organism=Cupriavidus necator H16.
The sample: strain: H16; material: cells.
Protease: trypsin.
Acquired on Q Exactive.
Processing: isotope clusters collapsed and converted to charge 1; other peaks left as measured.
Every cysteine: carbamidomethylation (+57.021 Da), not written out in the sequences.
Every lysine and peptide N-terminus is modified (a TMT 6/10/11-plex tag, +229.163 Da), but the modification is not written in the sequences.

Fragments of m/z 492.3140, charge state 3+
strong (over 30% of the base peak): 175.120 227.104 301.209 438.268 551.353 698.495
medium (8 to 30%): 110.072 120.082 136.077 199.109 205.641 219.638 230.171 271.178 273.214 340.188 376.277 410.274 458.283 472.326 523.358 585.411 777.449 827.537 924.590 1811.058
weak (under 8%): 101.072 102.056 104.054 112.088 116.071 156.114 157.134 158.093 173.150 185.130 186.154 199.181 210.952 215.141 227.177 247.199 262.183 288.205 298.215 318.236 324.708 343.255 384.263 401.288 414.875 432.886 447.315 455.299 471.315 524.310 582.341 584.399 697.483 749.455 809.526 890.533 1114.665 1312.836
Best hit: AHLPELLALLR, 0.99
PTMs: only the fixed ones
Chemical formula: C66[13C]4H120N17[15N]O16
Precursor mass error: -2.2 ppm
Intensity explained: 83%
Bonds covered: 10 of 10
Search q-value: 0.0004
From protein: Insulinase family protein (pqqL, Q0JY40)
Position in protein: 589-599
Measured neutral mass: 1473.920 Da
Annotated peaks: b2 = 438.268, b3 = 551.353, b1 = 301.209, y6 = 698.495, int. PE = 227.104, y1 = 175.120, y5 = 585.411, y8 = 924.590, y4 = 472.326, intact tag = 230.171, a2 = 410.274, y7 = 827.537, int. PE-28 = 199.109, b5 = 777.449, int. LPE = 340.188, a3 = 523.358, imm. H = 110.072, b2^2 = 219.638, y2-17 = 271.178, a1 = 273.214, y1-17 = 158.093, int. LLA = 298.215, y3 = 401.288, y7-18 = 809.526, a5 = 749.455, int. LA = 185.130, int. LL = 227.177, b6 = 890.533, int. LL-28 = 199.181, b4^2 = 324.708, y3-17 = 384.263, y2 = 288.205, imm. E = 102.056, int. PELLA = 524.310, imm. R-17 = 112.088, int. LA-28 = 157.134, y4-17 = 455.299